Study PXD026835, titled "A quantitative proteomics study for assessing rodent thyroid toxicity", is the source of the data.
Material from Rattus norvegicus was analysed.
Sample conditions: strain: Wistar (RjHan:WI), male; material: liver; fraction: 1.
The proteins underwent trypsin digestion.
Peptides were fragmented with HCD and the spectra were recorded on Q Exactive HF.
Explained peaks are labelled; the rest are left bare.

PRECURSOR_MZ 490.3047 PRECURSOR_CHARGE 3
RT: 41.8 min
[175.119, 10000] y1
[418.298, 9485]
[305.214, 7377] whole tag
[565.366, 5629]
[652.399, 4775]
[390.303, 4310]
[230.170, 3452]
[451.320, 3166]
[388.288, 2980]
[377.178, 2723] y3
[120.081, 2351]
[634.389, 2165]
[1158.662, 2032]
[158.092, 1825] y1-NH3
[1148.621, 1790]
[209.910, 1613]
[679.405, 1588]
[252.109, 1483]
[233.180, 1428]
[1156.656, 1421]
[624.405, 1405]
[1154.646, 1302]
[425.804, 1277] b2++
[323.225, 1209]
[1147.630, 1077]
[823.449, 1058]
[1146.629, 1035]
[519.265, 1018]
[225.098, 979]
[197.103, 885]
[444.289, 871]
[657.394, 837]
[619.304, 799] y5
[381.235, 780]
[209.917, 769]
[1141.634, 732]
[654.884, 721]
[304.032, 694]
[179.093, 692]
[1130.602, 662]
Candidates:
1. [+304.2071]-K[+304.2071]ILESDR (confidence 0.85)
Formula: C52[13C]14H115N13[15N]4O19
Error: +1.1 ppm
Explained intensity: 27%
Cleavages seen: 3 of 6
Taxon: Rattus norvegicus
Measured neutral mass: 1467.892 Da
Residues the ladder does not order: K1-I2, L3-E4, S5-D6